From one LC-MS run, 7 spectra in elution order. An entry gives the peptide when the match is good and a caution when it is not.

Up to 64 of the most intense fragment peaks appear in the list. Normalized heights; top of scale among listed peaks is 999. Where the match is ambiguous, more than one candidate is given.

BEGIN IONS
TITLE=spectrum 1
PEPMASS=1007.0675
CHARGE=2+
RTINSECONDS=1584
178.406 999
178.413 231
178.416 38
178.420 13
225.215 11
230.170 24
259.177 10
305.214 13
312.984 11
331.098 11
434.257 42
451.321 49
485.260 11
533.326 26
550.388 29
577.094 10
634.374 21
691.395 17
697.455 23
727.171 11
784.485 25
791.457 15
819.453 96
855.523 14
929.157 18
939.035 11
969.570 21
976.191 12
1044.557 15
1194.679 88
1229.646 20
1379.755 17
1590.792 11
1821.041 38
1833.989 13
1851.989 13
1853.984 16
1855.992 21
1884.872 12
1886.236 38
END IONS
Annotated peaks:
* 451.321 = y1
* 550.388 = y2
* 697.455 = y3
* 784.485 = y4
* 855.523 = y5
* 969.570 = y6
* 1194.679 = y8
* 1379.755 = y10
* 434.257 = b1
* 533.326 = b2
* 634.374 = b3
* 691.395 = b4
* 819.453 = b5
* 1044.557 = b7
* 1229.646 = b9
* 791.457 = a5
* 305.214 = intact tag
Assignment: (+304.21)-Q(+0.98)VTGQPQNASFVK(+304.21) (99%)
Molecular formula: C77[13C]14H147N19[15N]4O27; Bonds covered: 11 of 12; From protein: Torsin-1A-interacting protein 1 (TOR1AIP1, Q5JTV8); Species: Homo sapiens; Residues whose order the peaks leave open: P6-Q7

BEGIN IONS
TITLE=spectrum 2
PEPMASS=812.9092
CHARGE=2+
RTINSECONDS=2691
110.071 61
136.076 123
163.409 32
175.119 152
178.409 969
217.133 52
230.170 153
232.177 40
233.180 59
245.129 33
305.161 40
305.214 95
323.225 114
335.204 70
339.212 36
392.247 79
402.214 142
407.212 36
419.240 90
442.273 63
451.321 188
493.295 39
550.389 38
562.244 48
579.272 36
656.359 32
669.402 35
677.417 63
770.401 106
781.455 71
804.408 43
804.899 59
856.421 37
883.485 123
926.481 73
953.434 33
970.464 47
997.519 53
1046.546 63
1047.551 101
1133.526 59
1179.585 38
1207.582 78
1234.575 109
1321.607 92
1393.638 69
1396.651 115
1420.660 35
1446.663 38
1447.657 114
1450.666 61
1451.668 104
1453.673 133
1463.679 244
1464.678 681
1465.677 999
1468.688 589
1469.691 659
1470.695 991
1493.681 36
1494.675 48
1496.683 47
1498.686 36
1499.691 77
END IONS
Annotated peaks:
* 175.119 = y1
* 419.240 = y3
* 579.272 = y4
* 392.247 = b1
* 493.295 = b2
* 656.359 = b3
* 770.401 = b4
* 883.485 = b5
* 1046.546 = b6
* 305.161 = y2-NH3
* 402.214 = y3-NH3
* 562.244 = y4-NH3
* 136.076 = Imm-Y
* 305.214 = intact tag
Assignment: (+304.21)-STYNLYC(+57.02)PFR (90%)
Molecular formula: C68[13C]7H110N16[15N]2O20S; Bonds covered: 8 of 9; From protein: Syntaxin-binding protein 2 (STXBP2, Q15833); Species: Homo sapiens; Peptide ends: one end was not made by the enzyme; Residues whose order the peaks leave open: P8-F9

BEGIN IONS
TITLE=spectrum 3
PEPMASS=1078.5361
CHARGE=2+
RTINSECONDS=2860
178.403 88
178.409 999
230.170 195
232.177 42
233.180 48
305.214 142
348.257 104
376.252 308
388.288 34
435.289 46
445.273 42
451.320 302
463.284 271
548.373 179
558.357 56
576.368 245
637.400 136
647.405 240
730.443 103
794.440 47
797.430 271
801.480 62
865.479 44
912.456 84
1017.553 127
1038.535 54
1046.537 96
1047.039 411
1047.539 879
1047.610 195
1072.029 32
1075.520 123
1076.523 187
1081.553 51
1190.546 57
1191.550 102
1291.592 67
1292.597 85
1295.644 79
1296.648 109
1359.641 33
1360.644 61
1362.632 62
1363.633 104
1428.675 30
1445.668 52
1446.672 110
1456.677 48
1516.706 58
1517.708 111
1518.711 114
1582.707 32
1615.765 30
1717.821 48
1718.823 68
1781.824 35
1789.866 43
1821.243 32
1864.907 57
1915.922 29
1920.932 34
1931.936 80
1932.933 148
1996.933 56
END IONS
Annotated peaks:
* 451.320 = y1
* 637.400 = y2
* 797.430 = y3
* 912.456 = y4
* 1075.520 = y5
* 1190.546 = y6
* 1291.592 = y7
* 1362.632 = y8
* 376.252 = b1
* 463.284 = b2
* 576.368 = b3
* 647.405 = b4
* 794.440 = b5
* 865.479 = b6
* 1081.553 = b8
* 1359.641 = b10
* 1445.668 = y9-CH4SO
* 1516.706 = y10-CH4SO
* 445.273 = b2-H2O
* 558.357 = b3-H2O
* 730.443 = b5-CH4SO
* 801.480 = b6-CH4SO
* 1017.553 = b8-CH4SO
* 1295.644 = b10-CH4SO
* 348.257 = a1
* 435.289 = a2
* 548.373 = a3
* 1046.537 = prec-CH4SO 2+
* 305.214 = intact tag
* 1292.597 = y7 M+1
* 1296.648 = b10-CH4SO M+1
Assignment: (+304.21)-ASIAM(+15.99)ATDYDC(+57.02)WK(+304.21) (99%)
Molecular formula: C82[13C]14H148N18[15N]4O29S2; Bonds covered: 12 of 12; From protein: S-methyl-5'-thioadenosine phosphorylase (MTAP, Q13126); Species: Homo sapiens; Peptide ends: one end was not made by the enzyme; Residues whose order the peaks leave open: none

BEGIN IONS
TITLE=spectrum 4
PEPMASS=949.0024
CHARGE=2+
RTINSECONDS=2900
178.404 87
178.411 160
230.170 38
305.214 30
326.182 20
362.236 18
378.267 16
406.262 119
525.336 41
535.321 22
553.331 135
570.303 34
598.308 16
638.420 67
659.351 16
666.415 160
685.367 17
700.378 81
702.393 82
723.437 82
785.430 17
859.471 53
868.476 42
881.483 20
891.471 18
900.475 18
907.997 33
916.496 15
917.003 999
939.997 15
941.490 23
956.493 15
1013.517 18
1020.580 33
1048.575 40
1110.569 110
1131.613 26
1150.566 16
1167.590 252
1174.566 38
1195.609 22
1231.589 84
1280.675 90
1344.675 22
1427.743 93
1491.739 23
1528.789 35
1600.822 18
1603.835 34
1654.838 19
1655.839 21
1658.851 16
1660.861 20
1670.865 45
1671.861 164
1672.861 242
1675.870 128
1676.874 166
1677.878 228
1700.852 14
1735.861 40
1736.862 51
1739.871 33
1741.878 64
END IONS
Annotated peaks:
* 702.393 = y6
* 1174.566 = y11
* 1231.589 = y12
* 1344.675 = y13
* 1491.739 = y14
* 406.262 = b1
* 553.331 = b2
* 666.415 = b3
* 723.437 = b4
* 1048.575 = b8
* 1195.609 = b9
* 891.471 = b14 2+
* 685.367 = y6-NH3
* 785.430 = y7-CH4SO
* 956.493 = y9-CH4SO
* 1013.517 = y10-CH4SO
* 1110.569 = y11-CH4SO
* 1167.590 = y12-CH4SO
* 1280.675 = y13-CH4SO
* 1427.743 = y14-CH4SO
* 535.321 = b2-H2O
* 1131.613 = b9-CH4SO
* 378.267 = a1
* 525.336 = a2
* 638.420 = a3
* 1020.580 = a8
* 917.003 = prec-CH4SO 2+
* 939.997 = prec-H2O 2+
* 305.214 = intact tag
Assignment: (+304.21)-TFIGPGGNM(+15.99)PGYLRP (98%)
Molecular formula: C80[13C]7H134N20[15N]2O23S; Bonds covered: 7 of 14; From protein: Glycine--tRNA ligase (GARS1, P41250); Species: Homo sapiens; Peptide ends: one end was not made by the enzyme; Residues whose order the peaks leave open: P5-N8, P10-R14

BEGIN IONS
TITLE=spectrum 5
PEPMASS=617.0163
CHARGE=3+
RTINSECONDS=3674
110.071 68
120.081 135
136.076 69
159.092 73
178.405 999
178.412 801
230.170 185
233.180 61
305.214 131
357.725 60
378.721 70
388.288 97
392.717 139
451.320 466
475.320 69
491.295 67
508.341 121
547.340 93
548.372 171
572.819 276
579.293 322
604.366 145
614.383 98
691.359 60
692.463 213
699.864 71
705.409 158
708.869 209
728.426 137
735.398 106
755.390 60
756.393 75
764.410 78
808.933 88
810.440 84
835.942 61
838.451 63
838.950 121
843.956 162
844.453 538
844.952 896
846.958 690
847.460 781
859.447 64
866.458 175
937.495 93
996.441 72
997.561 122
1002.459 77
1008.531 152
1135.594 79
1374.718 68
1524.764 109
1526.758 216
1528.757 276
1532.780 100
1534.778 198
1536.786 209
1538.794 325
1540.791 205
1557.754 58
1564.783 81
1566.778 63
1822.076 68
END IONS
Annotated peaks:
* 451.320 = y1
* 692.463 = y3
* 997.561 = y6
* 572.819 = y7 2+
* 1374.718 = y9
* 475.320 = b2
* 705.409 = b4
* 735.398 = y10-H2O 2+
* 548.372 = a3
* 120.081 = Imm-F
* 305.214 = intact tag
Assignment: (+304.21)-GLTEFPADLQK(+304.21), carrying a sodium ion in place of a proton (+21.982 Da) at an undetermined site (40%); else something unlisted (60%)

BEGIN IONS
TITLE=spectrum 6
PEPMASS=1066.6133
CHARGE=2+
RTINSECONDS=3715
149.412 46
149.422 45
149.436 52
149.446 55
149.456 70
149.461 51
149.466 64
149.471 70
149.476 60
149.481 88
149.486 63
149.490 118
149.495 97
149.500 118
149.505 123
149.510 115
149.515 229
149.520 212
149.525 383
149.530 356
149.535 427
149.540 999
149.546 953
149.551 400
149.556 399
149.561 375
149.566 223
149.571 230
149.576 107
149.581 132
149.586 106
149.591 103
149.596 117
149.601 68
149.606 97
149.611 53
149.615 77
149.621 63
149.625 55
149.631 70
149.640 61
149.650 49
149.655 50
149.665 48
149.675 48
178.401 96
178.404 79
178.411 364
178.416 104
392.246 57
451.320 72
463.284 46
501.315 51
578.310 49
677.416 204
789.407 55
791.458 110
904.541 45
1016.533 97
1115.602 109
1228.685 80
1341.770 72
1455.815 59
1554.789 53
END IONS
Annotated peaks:
* 451.320 = y1
* 677.416 = y3
* 791.458 = y4
* 904.541 = y5
* 392.246 = b1
* 463.284 = b2
* 789.407 = b6
* 1016.533 = b8
* 1115.602 = b9
* 1228.685 = b10
* 1341.770 = b11
* 1455.815 = b12
Assignment: (+304.21)-SAGGPDNLVLLNPEK(+304.21) (90%)
Molecular formula: C82[13C]14H160N20[15N]4O29; Bonds covered: 9 of 14; From protein: Alpha-adducin (ADD1, P35611); Species: Homo sapiens; Peptide ends: one end was not made by the enzyme; Residues whose order the peaks leave open: G3-D6, N7-L8, P13-E14

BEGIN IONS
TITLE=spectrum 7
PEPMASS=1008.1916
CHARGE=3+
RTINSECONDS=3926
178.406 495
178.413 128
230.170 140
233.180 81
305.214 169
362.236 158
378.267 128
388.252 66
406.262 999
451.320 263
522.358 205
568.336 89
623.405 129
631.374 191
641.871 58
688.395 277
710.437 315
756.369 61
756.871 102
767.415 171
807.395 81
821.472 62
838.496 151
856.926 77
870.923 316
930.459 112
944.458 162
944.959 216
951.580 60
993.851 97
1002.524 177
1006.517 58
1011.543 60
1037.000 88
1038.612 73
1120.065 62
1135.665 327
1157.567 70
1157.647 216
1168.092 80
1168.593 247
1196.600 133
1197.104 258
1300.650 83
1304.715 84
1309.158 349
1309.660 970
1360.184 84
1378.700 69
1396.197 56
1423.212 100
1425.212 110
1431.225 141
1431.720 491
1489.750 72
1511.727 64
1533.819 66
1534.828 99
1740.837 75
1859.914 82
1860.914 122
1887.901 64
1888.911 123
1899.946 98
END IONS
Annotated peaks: none made
Assignment: no confident match

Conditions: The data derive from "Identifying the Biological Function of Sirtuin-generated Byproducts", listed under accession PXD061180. Source organism: Homo sapiens. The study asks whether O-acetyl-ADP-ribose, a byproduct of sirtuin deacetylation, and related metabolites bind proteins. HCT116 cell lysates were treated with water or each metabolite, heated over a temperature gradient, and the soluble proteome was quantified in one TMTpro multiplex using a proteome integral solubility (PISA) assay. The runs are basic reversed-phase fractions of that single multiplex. Sample details: strain: HCT116; material: cell lysate; extract: soluble fraction after 48-58 °C heat gradient; multiplexed treatments: water control, O-acetyl-ADP-ribose, ADP-ribose, nicotinamide, NAD, AMP (1 mM each). enzyme=trypsin. Measured on Orbitrap Fusion Lumos (HCD).